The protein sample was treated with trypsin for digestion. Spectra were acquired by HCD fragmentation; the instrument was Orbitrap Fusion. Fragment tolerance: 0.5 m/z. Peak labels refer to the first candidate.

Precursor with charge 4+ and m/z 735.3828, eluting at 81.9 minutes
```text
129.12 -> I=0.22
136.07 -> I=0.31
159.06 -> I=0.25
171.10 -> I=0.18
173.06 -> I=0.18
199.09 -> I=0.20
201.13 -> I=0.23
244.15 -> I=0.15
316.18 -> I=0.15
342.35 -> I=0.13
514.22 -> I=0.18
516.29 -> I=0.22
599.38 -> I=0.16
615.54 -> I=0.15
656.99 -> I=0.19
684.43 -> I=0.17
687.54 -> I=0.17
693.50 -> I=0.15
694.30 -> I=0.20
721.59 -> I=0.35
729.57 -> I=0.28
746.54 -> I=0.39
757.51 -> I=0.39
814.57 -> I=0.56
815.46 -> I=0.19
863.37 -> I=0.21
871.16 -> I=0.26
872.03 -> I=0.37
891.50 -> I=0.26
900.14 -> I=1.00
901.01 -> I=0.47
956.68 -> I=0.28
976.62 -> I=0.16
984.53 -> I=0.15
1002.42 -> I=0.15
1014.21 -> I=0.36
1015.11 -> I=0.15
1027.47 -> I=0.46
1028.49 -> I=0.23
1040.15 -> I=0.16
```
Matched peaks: y4 516.29 | y5(2+) +D 316.18 | y12(2+) 721.59 | y14(2+) +N(deam)A 814.57 | y16(2+) +GN 900.14 | y17(2+) +L 956.68 | y18(2+) +D 1014.21 | b9 1027.47 | b9(2+) 514.22 | b6-H2O 694.30 | a3 342.35 | a6 684.43 | b5 or b11(2+) 599.38 | b9 M+1 1028.49
Best hit: VNRDNISLDLGNN(deam)AEAVILREDMLPR (0.20) / VNRDNISLDLGN(deam)NAEAVILREDMLPR (0.10)